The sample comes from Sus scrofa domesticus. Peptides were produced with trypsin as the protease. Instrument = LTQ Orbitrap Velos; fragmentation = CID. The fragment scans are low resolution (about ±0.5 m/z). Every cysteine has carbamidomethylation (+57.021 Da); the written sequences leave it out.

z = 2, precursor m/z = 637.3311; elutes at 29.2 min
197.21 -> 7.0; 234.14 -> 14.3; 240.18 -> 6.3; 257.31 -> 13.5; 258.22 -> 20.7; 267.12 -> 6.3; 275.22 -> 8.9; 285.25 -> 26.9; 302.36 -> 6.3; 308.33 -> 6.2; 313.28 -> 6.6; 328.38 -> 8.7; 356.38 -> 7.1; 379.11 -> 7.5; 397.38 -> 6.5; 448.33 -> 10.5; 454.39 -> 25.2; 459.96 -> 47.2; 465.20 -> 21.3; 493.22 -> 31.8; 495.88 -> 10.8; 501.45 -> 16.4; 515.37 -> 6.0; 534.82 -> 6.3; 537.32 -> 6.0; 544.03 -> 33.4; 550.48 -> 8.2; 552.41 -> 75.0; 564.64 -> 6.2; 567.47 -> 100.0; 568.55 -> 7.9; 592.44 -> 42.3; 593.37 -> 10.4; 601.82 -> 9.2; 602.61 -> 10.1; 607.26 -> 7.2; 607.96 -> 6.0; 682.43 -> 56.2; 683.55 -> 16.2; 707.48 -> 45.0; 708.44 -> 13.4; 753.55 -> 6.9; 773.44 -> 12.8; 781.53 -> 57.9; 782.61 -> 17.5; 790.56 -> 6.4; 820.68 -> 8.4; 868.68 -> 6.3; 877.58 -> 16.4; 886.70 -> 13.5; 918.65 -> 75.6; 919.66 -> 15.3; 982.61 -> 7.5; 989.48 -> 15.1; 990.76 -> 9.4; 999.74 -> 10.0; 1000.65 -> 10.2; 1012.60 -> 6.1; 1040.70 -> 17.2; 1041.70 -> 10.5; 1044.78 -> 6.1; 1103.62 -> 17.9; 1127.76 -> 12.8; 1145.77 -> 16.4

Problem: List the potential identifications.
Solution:
#1 AVNAHVDLGYSK 0.99

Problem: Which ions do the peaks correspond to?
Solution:
mz,ion
234.14,y2
257.31,a3
267.12,b3-H2O
285.25,b3
328.38,a4
356.38,b4
397.38,y3
454.39,y4
459.96,y8²⁺
493.22,b5
550.48,y5-NH3
552.41,y10²⁺
567.47,y5
568.55,y5 isotope
592.44,b6
593.37,b6 isotope
682.43,y6
683.55,y6 isotope
707.48,b7
708.44,b7 isotope
781.53,y7
782.61,y7 isotope
820.68,b8
877.58,b9
918.65,y8
919.66,y8 isotope
989.48,y9
1012.60,a10
1040.70,b10
1041.70,b10 isotope
1103.62,y10
1127.76,b11

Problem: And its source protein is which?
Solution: Nipsnap homolog 3B (NIPSNAP3A, F1SP56), residues 169 to 180; the same sequence is also encoded elsewhere (other genes: 2).